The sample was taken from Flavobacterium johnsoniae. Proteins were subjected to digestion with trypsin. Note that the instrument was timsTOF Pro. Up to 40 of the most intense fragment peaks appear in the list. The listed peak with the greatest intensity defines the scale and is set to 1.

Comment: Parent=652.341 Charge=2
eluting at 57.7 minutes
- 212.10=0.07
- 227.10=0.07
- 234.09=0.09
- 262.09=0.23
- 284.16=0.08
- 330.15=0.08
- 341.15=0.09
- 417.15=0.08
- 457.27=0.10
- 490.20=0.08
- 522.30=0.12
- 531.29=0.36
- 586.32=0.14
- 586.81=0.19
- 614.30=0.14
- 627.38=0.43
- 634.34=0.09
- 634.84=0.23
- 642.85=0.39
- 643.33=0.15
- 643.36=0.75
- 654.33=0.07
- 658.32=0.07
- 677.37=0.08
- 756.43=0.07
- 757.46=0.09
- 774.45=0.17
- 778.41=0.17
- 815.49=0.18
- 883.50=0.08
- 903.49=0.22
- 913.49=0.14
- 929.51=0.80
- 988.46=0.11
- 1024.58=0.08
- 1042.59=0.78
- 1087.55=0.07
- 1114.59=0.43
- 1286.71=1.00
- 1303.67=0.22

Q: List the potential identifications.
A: TC[Carbamidomethyl]LN[Deamidated]GLLIQDR (prob. 99%)

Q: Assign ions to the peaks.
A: 929.51 y8 | 1042.59 y9 | 531.29 y4 | 262.09 b2 | 1303.67 parent | 643.33 parent-H2O 2+ | 234.09 a2 | 757.46 y6 | 1024.58 y9-H2O | 490.20 b4